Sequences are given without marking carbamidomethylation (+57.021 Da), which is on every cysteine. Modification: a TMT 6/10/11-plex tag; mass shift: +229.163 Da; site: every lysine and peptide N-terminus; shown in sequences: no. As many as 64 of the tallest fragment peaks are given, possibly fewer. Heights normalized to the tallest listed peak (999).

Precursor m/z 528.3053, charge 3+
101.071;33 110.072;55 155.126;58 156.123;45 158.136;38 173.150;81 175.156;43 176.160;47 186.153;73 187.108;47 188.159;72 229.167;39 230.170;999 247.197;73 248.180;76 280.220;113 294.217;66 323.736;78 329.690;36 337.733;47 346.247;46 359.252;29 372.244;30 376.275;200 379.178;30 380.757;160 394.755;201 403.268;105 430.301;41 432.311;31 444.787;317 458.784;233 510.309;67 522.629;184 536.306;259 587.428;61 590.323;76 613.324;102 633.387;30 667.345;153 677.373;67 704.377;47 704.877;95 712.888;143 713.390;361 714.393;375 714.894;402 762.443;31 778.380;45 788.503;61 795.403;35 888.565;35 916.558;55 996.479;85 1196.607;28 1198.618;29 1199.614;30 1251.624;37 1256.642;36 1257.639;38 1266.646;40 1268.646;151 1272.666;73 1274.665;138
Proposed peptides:
1. KSNQMCK (prob. 99%)
Modifications: only the fixed ones | Molecular formula: C58[13C]12H122N15[15N]3O18S2 | Calculated monoisotopic mass: 1581.8940 Da | Bonds covered: 6 of 6 | Source protein: Integrin beta-like protein 1 (ITGBL1, O95965) | Protein positions: 138-144 | Taxon: Homo sapiens | Order taken from the database: none
Peak identities: tag ion (230.170), y2 (536.306), b4++ (458.784), b3++ (394.755), y1 (376.275), p-NH3+++ (522.629), y3 (667.345), y6 (996.479), b1++ (294.217), b3 (788.503), b1 (587.428), b4 (916.558), b2++ (337.733), y4-NH3 (778.380), a4 (888.565), y4 (795.403), immonium Q (101.071), y1-NH3 (359.252)

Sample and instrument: Source species: Homo sapiens. Sample conditions: run type: fraction series; material: corneal stroma tissue (surgical lenticule); clinical group: myopia; tmt channels: low myopia (3 pools) and high myopia (3 pools); fraction: fraction 14. Proteolytic enzyme: trypsin. The measurements used Q Exactive as the mass spectrometer and HCD for fragmentation.